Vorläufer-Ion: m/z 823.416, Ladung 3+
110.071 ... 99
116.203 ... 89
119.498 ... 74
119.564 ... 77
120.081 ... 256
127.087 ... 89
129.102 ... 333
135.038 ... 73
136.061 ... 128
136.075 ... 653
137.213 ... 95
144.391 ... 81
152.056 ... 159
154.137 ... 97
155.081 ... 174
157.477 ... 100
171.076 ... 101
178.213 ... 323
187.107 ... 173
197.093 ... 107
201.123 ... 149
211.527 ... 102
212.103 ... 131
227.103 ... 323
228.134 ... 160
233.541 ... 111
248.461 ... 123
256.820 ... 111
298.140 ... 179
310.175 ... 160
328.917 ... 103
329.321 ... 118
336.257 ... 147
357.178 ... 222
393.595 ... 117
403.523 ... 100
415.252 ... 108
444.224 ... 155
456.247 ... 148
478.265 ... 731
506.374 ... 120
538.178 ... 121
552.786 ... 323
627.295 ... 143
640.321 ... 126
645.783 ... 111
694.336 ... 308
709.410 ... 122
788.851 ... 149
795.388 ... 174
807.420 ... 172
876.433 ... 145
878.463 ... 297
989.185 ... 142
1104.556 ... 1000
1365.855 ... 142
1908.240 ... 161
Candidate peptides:
* VAGEVVFNTGLGGYPEAITDPAYK	90%
Modified residues: none
Theoretical neutral mass: 2467.2271 Da
Explained intensity: 51%
Bonds covered: 9 of 23
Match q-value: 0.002
Measured neutral mass: 2467.226 Da
Order not shown by the fragments: V1-G3, V6-Y14, P15-E16, T19-D20, P21-A22, Y23-K24
Annotated peaks: 120.081: immonium F, 129.102: y(1)-H2O, 136.075: immonium Y, 227.103: int(PE), 228.134: b(3), 298.140: int(PEA), 310.175: y(2), 357.178: b(4), 456.247: b(5), 478.265: y(4), 552.786: y(10) 2+, 627.295: int(PEAITD), 694.336: y(6), 807.420: y(7), 878.463: y(8), 1104.556: y(10)

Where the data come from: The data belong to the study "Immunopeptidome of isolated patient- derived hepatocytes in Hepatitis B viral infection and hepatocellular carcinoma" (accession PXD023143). The sample derives from Homo sapiens. Sample details: extract: HLA-I bound peptides (immunoprecipitation). Prep note: protease digestion skipped. MS2 spectra: HCD, acquired on Orbitrap Fusion Lumos.